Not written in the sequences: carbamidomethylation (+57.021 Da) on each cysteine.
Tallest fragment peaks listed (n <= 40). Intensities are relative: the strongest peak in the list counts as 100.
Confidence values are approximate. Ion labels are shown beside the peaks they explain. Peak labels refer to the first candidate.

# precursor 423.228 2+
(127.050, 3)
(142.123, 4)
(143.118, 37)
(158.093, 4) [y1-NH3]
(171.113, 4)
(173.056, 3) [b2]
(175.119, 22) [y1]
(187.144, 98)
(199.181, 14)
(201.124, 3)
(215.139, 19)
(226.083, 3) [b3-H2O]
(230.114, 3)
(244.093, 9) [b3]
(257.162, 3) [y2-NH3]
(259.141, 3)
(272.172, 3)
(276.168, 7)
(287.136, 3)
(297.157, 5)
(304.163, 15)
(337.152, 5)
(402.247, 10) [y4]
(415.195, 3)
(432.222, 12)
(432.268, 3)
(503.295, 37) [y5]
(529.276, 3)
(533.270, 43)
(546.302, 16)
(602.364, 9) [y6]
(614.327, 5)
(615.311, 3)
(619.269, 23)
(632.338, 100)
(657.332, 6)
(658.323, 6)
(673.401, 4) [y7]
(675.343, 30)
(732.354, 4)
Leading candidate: GDAVTGAVR
Reliability: 95%
Runners-up: none found
Theoretical neutral mass: 844.4403 Da; Intensity explained: 18%; Protein's organism: Mycobacterium tuberculosis; Order not shown by the fragments: G1-D2, G6-V8

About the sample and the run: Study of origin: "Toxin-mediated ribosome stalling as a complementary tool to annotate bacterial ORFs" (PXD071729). Sample species: Mycobacterium tuberculosis H37Rv. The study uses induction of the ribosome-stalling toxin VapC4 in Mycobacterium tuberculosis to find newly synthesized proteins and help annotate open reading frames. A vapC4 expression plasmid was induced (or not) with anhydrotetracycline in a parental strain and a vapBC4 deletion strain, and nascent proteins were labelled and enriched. Digestion was done with trypsin. Run on Orbitrap Eclipse.